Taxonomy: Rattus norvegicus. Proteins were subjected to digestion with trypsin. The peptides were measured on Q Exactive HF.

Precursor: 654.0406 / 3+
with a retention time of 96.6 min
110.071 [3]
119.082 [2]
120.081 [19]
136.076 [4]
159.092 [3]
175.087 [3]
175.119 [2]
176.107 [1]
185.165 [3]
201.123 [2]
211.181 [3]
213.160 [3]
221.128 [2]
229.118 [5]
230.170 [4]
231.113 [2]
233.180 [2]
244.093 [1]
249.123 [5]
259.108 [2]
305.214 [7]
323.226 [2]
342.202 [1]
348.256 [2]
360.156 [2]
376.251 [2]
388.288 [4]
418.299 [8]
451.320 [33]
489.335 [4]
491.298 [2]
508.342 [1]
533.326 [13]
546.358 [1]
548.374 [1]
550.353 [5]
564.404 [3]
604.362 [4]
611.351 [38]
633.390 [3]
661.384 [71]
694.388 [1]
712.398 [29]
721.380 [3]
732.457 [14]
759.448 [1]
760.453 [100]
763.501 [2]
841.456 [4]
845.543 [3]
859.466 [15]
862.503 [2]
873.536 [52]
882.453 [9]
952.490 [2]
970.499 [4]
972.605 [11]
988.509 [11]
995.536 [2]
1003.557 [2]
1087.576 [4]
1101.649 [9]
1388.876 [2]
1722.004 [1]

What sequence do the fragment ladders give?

Precursor m/z 654.0406 at 3+ works out to 1959.100 Da neutral mass.

Stepping through the y ions from the C-terminus, beginning from water plus a proton (19.018):
y1 451.320: +432.302 = K(+304.21)
y2 611.351: +160.031 = C(+57.02)
y3 712.398: +101.047 = T
y4 859.466: +147.068 = F
y5 988.509: +129.043 = E
y6 1087.576: +99.067 = V
Delta mass, final y ion to intact peptide (MH+): 872.53 = an open gap

b series, reading in from the N-terminus, initial value a proton (1.007):
b1 418.299: +417.292 = L/I with the terminal +304.21
b2 533.326: +115.027 = D
b3 661.384: +128.058 = Q
b4 760.453: +99.069 = V
b5 873.536: +113.083 = L/I
b6 972.605: +99.069 = V
b7 1101.649: +129.044 = E

The peptide comes out as [+304.2071]-LDQVLVEFTC[+57.0215]K[+304.2071], calculated mass 1959.100 Da. The ladders do not distinguish L from I.

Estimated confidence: firm, 99%
Marked peaks:
- 760.453: b4
- 661.384: b3
- 873.536: b5
- 611.351: y2
- 451.320: y1
- 712.398: y3
- 120.081: F immonium
- 859.466: y4
- 732.457: a4
- 533.326: b2
- 972.605: b6
- 988.509: y5
- 1101.649: b7
- 418.299: b1
- 305.214: tag ion
- 229.118: internal VE
- 249.123: internal FT
- 970.499: y5-18
- 841.456: y4-18
- 1087.576: y6
- 213.160: internal VL
- 185.165: internal VL-28
- 633.390: a3
- 845.543: a5
- 221.128: internal FT-28
- 201.123: internal VE-28
- 231.113: internal FT-18
- 342.202: internal LVE
- 694.388: y3-18
- 244.093: internal DQ